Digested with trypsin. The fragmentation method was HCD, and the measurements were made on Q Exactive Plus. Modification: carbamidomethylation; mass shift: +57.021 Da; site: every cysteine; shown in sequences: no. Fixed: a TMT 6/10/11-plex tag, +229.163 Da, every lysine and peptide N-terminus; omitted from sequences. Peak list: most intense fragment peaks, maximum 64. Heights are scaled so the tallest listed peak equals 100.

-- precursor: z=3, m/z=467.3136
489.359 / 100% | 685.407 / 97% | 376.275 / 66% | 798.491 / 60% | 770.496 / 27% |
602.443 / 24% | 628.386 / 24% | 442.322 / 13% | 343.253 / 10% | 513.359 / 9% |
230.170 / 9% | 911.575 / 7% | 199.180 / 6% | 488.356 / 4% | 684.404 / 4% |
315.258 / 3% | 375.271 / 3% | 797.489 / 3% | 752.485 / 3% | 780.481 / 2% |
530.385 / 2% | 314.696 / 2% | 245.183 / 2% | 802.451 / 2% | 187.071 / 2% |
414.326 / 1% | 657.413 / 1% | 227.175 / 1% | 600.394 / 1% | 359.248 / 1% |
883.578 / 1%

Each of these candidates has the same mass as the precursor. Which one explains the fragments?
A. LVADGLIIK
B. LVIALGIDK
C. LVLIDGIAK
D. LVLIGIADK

A, namely LVADGLIIK. Matched b and y ions per candidate: 11 for A, 3 for B, 3 for C and 3 for D.

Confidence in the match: confident, 99%
Marked peaks: 489.359 y2, 685.407 b5, 376.275 y1, 798.491 b6, 770.496 a6, 602.443 y3, 628.386 b4, 442.322 b2, 343.253 b1, 513.359 b3, 230.170 intact tag, 911.575 b7, 199.180 internal LI-CO, 315.258 a1, 780.481 b6-H2O, 245.183 y2^2+, 187.071 internal AD, 414.326 a2, 657.413 a5, 227.175 internal LI, 600.394 a4, 359.248 y1-NH3, 883.578 a7